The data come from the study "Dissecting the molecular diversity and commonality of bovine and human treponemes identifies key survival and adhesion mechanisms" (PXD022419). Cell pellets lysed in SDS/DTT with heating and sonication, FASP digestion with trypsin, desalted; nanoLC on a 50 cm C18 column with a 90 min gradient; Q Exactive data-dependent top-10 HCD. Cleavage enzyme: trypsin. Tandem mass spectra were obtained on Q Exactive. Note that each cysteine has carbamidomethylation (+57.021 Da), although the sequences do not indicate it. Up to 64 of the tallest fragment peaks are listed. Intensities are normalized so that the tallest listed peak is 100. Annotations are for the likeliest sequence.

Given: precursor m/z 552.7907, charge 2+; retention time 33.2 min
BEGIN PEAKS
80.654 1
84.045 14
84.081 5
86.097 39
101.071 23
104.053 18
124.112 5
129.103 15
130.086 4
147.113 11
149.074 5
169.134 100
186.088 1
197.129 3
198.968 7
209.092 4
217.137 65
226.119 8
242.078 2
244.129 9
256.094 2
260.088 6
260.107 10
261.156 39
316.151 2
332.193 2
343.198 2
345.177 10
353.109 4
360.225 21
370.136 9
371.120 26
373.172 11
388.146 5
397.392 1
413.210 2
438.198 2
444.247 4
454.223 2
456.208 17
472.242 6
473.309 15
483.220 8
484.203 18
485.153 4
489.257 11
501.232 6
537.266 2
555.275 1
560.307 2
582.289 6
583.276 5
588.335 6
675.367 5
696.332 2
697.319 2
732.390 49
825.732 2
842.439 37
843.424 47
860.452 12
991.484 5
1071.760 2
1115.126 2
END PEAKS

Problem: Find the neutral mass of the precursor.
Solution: The m/z less the proton mass (1.00728), all multiplied by 2, is 1103.567 Da.

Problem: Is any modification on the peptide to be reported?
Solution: No.

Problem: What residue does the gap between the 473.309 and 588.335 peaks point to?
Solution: Difference 115.026, in line with aspartate (D) (residue mass 115.027).

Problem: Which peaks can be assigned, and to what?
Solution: 147.11: y1, 261.16: y2, 360.23: y3, 473.31: y4, 588.34: y5, 675.37: y6, 732.39: y7, 860.45: y8, 991.48: y9, 129.10: y1-H2O, 130.09: y1-NH3, 244.13: y2-NH3, 343.20: y3-NH3, 842.44: y8-H2O, 843.42: y8-NH3, 217.14: a2, 186.09: internal QG, 242.08: internal GSD-H2O, 260.09: internal GSD, 260.11: internal MQ, 316.15: internal SDL, 373.17: internal GSDL, 388.15: internal QGSD, 84.05: immonium Q-NH3, 84.08: immonium K-NH3, 86.10: immonium L/I, 101.07: immonium Q, 104.05: immonium M

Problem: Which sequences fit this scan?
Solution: LMQGSDLVNK
ID confidence: 0.99

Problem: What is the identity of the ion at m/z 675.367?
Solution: The peak at m/z 675.367 belongs to y6, i.e. the last 6 residues (SDLVNK), charge 1+.